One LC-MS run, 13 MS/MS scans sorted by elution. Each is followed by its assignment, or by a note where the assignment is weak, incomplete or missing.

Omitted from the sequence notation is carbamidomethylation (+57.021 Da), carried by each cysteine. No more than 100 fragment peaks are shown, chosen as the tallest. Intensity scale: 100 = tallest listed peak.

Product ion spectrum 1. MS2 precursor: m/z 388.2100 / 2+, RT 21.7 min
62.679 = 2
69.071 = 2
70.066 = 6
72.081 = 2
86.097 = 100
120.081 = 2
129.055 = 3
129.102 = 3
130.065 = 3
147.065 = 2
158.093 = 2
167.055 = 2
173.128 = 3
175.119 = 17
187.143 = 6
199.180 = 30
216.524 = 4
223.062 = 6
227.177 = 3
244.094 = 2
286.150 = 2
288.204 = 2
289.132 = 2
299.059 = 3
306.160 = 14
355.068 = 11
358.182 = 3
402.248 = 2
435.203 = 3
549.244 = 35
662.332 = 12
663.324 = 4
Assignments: 86.097 imm(L/I), 158.093 y1-17, 175.119 y1, 199.180 a2, 227.177 b2, 244.094 int. DGA, 289.132 y2-17, 306.160 y2, 549.244 y5, 662.332 y6
Potential peptides:
1. LIDGAMR (0.55)
2. anything else (0.45)

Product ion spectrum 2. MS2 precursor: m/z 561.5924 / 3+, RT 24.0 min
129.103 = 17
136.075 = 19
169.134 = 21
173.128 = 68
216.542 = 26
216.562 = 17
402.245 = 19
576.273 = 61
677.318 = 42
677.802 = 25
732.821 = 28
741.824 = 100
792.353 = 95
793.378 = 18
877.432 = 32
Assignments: 173.128 a2, 402.245 y4, 576.273 y10^2, 732.821 y13-18^2, 741.824 y13^2, 792.353 y14^2
Potential peptides:
1. VTESDDRDSFEVAGR (0.90)

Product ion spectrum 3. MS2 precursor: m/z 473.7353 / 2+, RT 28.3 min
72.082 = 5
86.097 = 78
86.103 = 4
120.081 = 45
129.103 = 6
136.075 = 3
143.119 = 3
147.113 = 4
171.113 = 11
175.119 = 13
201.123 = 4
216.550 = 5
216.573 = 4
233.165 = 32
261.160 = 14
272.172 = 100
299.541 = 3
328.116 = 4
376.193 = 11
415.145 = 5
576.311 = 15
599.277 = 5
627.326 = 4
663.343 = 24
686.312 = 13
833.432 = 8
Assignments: 86.097 imm(L/I), 120.081 imm(F), 175.119 y1, 201.123 int. LS, 233.165 a2, 261.160 b2, 272.172 y2, 328.116 int. PDD, 415.145 int. SPDD, 599.277 y5, 686.312 y6
Potential peptides:
1. FLSPDDPR (0.60)
2. anything else (0.40)

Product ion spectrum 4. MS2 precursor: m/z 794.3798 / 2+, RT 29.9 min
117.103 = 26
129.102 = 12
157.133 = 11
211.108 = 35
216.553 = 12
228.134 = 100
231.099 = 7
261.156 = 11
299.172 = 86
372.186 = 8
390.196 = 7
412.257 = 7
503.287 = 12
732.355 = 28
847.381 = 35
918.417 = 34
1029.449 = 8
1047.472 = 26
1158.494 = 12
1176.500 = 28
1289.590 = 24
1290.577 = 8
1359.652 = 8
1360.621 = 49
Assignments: none made
Potential peptides: no reliable match

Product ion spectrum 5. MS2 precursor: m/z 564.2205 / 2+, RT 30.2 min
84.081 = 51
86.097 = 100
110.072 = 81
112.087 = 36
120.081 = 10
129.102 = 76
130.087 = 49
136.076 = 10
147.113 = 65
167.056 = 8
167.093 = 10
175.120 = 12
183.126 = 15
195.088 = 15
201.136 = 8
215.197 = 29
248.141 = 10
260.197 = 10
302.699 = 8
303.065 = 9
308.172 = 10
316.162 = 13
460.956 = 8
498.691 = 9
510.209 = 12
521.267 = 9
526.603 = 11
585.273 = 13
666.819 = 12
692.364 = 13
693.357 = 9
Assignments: none made
Potential peptides: no reliable match

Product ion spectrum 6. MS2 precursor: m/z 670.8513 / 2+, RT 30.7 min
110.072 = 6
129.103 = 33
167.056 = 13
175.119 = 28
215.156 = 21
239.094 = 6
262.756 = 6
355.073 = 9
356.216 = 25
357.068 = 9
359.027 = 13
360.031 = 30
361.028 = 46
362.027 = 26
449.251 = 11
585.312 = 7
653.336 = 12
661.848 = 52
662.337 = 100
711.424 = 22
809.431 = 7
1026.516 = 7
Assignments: none made
Potential peptides: unidentified

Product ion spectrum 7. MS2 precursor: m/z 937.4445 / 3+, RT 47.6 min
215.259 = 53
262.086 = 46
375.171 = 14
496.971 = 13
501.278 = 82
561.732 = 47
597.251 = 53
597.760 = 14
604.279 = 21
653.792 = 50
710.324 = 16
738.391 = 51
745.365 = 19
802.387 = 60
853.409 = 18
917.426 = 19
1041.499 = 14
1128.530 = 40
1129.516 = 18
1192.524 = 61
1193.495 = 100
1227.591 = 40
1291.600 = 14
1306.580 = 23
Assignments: none made
Potential peptides: no reliable match

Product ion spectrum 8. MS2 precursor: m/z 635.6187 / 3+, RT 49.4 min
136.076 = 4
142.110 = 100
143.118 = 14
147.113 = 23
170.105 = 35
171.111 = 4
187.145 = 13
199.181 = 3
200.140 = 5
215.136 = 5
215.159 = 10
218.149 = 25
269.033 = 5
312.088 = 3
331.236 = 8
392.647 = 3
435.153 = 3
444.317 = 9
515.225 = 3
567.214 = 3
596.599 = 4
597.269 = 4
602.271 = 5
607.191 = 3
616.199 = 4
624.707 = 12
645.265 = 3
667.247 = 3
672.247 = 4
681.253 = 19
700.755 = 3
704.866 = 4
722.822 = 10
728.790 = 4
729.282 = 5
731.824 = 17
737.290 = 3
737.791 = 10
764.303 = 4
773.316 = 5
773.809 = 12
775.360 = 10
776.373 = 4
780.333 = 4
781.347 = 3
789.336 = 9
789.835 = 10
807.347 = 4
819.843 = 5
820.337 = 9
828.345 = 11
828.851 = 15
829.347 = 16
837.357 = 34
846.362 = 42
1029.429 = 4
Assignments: none made
Potential peptides: none found

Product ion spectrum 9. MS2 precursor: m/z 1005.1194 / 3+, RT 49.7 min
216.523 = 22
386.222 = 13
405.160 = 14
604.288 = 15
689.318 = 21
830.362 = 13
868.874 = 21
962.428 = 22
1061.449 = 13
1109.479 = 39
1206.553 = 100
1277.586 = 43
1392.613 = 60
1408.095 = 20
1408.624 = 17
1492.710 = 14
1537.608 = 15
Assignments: 386.222 b3, 689.318 y6, 868.874 b14^2, 962.428 y8, 1109.479 y19-17^2, 1206.553 y10, 1277.586 y11, 1392.613 y12
Potential peptides:
1. AKWETYFDHENTVDAPFCLNANENK (0.90)

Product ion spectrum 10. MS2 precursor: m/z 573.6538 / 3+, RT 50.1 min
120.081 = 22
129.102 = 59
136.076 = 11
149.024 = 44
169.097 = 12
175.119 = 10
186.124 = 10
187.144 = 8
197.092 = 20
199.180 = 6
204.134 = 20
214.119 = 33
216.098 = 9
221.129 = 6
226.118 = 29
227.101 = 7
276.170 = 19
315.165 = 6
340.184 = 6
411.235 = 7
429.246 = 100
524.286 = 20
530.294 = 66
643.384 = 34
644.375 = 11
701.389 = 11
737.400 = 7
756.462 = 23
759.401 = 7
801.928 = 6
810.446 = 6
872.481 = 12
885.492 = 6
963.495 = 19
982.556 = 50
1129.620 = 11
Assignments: none made
Potential peptides: no peptide assigned

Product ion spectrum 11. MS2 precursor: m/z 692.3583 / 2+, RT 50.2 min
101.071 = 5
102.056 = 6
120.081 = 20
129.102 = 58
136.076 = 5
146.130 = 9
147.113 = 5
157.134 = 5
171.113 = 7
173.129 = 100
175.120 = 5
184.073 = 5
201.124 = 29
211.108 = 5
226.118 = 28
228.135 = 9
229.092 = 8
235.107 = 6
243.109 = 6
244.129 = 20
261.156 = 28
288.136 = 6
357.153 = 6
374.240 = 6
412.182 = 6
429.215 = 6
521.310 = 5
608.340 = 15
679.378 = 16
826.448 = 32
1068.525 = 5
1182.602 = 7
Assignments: none made
Potential peptides: no confident match

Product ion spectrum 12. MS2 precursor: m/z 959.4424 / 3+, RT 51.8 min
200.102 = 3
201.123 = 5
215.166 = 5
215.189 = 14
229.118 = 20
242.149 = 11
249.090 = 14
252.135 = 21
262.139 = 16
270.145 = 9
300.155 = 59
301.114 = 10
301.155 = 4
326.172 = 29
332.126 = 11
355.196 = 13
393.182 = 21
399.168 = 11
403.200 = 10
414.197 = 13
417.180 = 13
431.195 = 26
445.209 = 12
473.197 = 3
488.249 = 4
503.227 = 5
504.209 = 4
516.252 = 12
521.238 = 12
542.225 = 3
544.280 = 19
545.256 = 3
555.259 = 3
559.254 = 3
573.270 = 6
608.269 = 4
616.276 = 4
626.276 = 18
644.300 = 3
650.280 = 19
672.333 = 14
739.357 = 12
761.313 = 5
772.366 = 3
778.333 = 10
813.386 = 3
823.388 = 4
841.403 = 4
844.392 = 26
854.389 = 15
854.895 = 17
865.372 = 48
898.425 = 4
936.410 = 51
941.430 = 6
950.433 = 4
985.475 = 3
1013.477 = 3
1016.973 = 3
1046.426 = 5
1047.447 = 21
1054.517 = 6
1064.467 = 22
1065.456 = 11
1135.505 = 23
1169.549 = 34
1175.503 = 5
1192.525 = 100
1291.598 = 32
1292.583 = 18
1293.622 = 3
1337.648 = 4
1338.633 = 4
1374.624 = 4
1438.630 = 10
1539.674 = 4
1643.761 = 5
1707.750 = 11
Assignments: 200.102 int. AQ, 201.123 a2, 229.118 b2, 242.149 int. IQ, 249.090 int. TM(ox), 252.135 int. PAT-18, 262.139 y2, 270.145 int. PAT, 300.155 b3, 301.114 int. QGD, 326.172 int. DPL, 332.126 int. EAM, 393.182 y3, 403.200 a4, 414.197 int. IQGD, 417.180 int. PATM(ox), 431.195 b4, 445.209 int. EAMI, 473.197 int. SQEQ, 503.227 y4-18, 504.209 y4-17, 516.252 int. PATM(ox)V, 521.238 y4, 544.280 b5, 559.254 y10-18^2, 573.270 int. PATM(ox)VG, 650.280 y5, 672.333 b6, 761.313 y6-17, 778.333 y6, 844.392 b8, 854.389 y16^2, 854.895 y16^2 M+1, 865.372 y7, 936.410 y8, 941.430 b9, 1016.973 y19^2, 1047.447 y9-17, 1054.517 b10, 1064.467 y9, 1135.505 y10, 1169.549 b11, 1175.503 y11-17, 1192.525 y11, 1291.598 y12, 1337.648 b13, 1374.624 y13-64, 1438.630 y13, 1539.674 y14, 1643.761 y16-64, 1707.750 y16
Potential peptides:
1. VEAMIQGDPLDPATM(ox)VGAQASQEQMDK (0.99)

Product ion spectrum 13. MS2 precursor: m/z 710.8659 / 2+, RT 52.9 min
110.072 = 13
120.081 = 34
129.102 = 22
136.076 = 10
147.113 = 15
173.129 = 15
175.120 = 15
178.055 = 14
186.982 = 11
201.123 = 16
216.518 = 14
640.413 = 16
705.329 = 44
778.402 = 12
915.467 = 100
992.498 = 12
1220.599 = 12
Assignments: 120.081 imm(F), 173.129 a2, 175.120 y1, 201.123 b2, 705.329 y6, 915.467 y8, 1220.599 y11
Potential peptides:
1. VTGFTPLPNFDGR (0.80)
2. anything else (0.20)

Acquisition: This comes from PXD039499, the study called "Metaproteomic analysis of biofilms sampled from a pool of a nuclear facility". Biofilms were scraped from the walls of a nuclear facility storage pool at four locations. Each sample was analysed once by metaproteomics to identify taxa and compare the functions of the two main genera. Experimental condition: organism: biofilm bacterial community (Sphingomonas, Caulobacter, Acidovorax); material: biofilm scraped from pool wall; setting: storage pool for radioactive materials in a nuclear facility. The peptides come from proteins digested with trypsin. These spectra were measured on Q Exactive HF.